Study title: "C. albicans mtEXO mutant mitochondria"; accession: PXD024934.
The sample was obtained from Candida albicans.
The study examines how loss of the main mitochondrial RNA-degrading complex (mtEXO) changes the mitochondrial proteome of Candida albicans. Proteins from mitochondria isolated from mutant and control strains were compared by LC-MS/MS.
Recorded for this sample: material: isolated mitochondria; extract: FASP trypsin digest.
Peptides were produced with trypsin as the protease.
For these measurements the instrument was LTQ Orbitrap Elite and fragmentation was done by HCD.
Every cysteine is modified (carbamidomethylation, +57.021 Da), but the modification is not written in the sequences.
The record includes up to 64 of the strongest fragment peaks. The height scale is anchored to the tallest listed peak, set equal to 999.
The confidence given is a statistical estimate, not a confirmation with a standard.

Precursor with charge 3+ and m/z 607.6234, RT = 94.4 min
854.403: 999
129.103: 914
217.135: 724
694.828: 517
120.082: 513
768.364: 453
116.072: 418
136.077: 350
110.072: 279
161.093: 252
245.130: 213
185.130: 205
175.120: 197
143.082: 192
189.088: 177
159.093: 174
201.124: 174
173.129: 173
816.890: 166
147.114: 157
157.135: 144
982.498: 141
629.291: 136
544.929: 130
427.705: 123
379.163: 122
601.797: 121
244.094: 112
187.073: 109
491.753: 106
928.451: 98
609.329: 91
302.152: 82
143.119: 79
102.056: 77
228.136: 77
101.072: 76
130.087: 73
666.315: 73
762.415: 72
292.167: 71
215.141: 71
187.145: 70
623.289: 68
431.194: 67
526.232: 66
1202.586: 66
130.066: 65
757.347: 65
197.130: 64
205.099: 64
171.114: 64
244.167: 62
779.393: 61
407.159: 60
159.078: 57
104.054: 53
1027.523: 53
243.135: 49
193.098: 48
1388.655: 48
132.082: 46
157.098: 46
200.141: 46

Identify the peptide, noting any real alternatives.
STPFGEGYKPQCFFR, confident, 99%

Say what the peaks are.
175.120 is y1; 629.291 is y4; 757.347 is y5; 854.403 is y6; 427.705 is y6(2+); 982.498 is y7; 491.753 is y7(2+); 1202.586 is y9; 601.797 is y9(2+); 666.315 is y10(2+); 1388.655 is y11; 694.828 is y11(2+); 768.364 is y12(2+); 816.890 is y13(2+); 544.929 is y13(3+); 189.088 is b2; 161.093 is a2; 159.078 is internal-GE-CO; 187.073 is internal-GE; 205.099 is internal-FG; 217.135 is internal-PF-CO; 244.094 is internal-GEG; 245.130 is internal-PF; 292.167 is internal-YK; 302.152 is internal-PFG; 407.159 is internal-GEGY; 431.194 is internal-PFGE; 101.072 is imm Q; 102.056 is imm E; 120.082 is imm F; 136.077 is imm Y